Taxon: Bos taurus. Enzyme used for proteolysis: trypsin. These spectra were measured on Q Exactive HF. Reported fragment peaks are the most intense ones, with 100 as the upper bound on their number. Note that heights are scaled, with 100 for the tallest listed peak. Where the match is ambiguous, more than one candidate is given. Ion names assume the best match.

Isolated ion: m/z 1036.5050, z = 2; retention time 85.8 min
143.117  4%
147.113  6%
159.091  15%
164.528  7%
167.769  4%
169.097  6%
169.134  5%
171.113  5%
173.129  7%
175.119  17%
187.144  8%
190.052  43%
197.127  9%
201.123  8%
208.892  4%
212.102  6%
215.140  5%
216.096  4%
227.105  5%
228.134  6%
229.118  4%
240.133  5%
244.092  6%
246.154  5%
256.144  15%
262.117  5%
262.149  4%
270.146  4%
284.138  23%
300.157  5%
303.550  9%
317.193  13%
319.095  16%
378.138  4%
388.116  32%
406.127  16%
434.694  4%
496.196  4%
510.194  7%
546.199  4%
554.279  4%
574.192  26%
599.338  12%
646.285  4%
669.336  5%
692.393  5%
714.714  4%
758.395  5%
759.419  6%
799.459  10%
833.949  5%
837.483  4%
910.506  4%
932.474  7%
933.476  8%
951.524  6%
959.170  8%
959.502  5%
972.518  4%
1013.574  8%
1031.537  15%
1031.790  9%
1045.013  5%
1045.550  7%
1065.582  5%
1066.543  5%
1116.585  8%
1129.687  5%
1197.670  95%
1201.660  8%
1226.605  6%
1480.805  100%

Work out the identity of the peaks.
175.119 y1 +R; 246.154 y2 +A; 317.193 y3 +A; 1197.670 y12; 599.338 y12²⁺; 1480.805 y14 +PW; 833.949 y15²⁺ +W; 190.052 b1 +(ac)-M(ox); 319.095 b2 +E; 406.127 b3 +S; 933.476 y17-NH3²⁺; 388.116 b3-H2O; 574.192 b4-H2O; 143.117 int(VA-CO); 171.113 int(VA); 256.144 int(WP-CO); 284.138 int(WP); 159.091 Imm-W

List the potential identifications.
(ac)-M(ox)ESWPWPSGGAWLLVAAR, probability 99%

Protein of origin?
11-beta-hydroxysteroid dehydrogenase type 2 (HSD11B2, F1N3U0), residues 1 to 18.

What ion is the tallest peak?
m/z 1480.805 is identified as y14, representing the last 14 residues (PWPSGGAWLLVAAR), charge 1+.

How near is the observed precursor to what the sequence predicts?
We calculate m/z 1036.5066, so the error is -1.5 ppm.

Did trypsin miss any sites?
Zero missed sites.